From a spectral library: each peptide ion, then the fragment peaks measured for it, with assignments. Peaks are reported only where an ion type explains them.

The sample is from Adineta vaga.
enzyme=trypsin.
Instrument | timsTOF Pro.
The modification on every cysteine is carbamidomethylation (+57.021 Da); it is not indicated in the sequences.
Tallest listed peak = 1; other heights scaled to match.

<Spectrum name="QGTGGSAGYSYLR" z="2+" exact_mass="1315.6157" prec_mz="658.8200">
<productMz>270.111 288.205 326.145 327.129 344.158 384.152 449.727 451.268 470.200 471.187 538.298 541.239 542.220 557.272 585.781 598.259 649.812 701.366 758.383 829.420 916.454 973.473 1030.497 1131.544 1188.564</productMz>
<i>0.101 0.055 0.051 0.068 0.038 0.149 0.047 0.091 0.060 0.112 0.341 0.055 0.052 0.061 0.056 0.038 1.000 0.219 0.803 0.508 0.269 0.255 0.359 0.194 0.122</i>
<assignment>"b3-17" "y2" "b4-18" "b4-17" "b4" "b5-17" "y8-18^2" "y3" "b6-18" "b6-17" "y4" "b7-18" "b7-17" "y11-18^2" "y12-18^2" "b8-18" "prec-18^2" "y5" "y6" "y7" "y8" "y9" "y10" "y11" "y12"</assignment>
</Spectrum>
Match confidence: very high, 99%

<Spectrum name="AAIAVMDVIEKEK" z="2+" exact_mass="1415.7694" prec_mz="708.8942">
<productMz>243.135 256.165 299.207 327.203 346.146 355.232 387.186 404.251 417.180 426.272 445.214 515.284 533.295 545.795 557.311 581.314 627.331 637.856 646.378 672.338 673.371 673.874 700.372 745.444 771.399 843.436 860.473 973.513 991.510 1090.576 1161.616</productMz>
<i>0.040 0.181 0.096 0.289 0.048 0.085 0.044 0.245 0.120 0.327 0.058 0.122 0.392 0.085 0.076 0.233 0.060 0.296 0.243 0.034 0.039 0.051 0.063 0.282 0.072 0.052 0.540 0.045 1.000 0.546 0.503</i>
<assignment>"internal IE" "b3" "a4" "b4" "internal VMD" "internal AIAV" "internal EKE" "y3" "internal AVMD" "b5" "internal VMDV" "y4-18" "y4" "y9^2" "b6" "y10^2" "b12-17^2" "y11^2" "y5" "b7" "y12^2" "y12^2 isotope" "prec-17^2" "y6" "b8" "y7-17" "y7" "y8-18" "y8" "y9" "y10"</assignment>
</Spectrum>
Match confidence: very high, 99%